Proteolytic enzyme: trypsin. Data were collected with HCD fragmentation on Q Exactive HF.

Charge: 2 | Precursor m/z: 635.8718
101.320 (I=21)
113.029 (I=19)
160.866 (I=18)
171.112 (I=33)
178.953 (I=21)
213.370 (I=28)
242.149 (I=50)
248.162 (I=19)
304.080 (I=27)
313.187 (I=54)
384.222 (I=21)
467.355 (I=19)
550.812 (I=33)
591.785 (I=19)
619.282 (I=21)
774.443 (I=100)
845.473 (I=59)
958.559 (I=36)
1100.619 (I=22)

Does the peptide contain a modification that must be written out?
No, none.

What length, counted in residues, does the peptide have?
Its length is 13 residues.

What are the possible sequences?
VAAAIAPAKTETK
Reliability: almost certain, 99%

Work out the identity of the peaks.
- 774.44: y7
- 845.47: y8
- 313.19: b4
- 242.15: b3
- 958.56: y9
- 171.11: b2
- 550.81: y11²⁺
- 1100.62: y11
- 248.16: y2

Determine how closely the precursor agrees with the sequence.
Theoretical m/z = 635.8719, thus error = -0.2 ppm.